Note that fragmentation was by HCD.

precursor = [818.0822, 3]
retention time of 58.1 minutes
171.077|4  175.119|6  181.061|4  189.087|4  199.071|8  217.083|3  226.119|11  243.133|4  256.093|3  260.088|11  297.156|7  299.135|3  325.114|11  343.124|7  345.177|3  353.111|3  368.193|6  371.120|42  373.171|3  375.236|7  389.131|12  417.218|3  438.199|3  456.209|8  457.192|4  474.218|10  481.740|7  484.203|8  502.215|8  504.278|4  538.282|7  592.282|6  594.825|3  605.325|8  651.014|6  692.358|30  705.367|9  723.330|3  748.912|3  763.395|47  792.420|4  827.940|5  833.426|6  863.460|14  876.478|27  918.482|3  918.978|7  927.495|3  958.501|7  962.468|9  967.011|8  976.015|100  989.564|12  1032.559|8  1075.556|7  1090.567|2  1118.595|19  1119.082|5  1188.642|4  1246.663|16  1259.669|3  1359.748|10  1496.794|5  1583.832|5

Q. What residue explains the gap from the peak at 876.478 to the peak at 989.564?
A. The gap comes to 113.086. The residue that fits is leucine or isoleucine (L/I), residue mass 113.084.

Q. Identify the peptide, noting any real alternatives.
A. ESGDLPQAASHLQELLASTESIR
How sure: confident

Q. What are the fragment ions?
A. 175.119 y1; 189.087 a2; 199.071 b2-H2O; 217.083 b2; 226.119 int. PQ; 243.133 int. EL; 256.093 b3-H2O; 260.088 int. SGD; 297.156 int. PQA; 368.193 int. PQAA; 371.120 b4-H2O; 373.171 int. SGDL; 375.236 y3; 389.131 b4; 474.218 a5; 484.203 b5-H2O; 502.215 b5; 504.278 y4; 592.282 int. PQAASH; 605.325 y5; 692.358 y6; 723.330 b14-H2O++; 748.912 y13++; 763.395 y7; 792.420 y14++; 827.940 y15++; 863.460 y16++; 876.478 y8; 918.482 y17-H2O++; 918.978 y17-NH3++; 927.495 y17++; 967.011 y18-H2O++; 976.015 y18++; 989.564 y9; 1032.559 y19++; 1246.663 y11; 1359.748 y12; 1496.794 y13; 1583.832 y14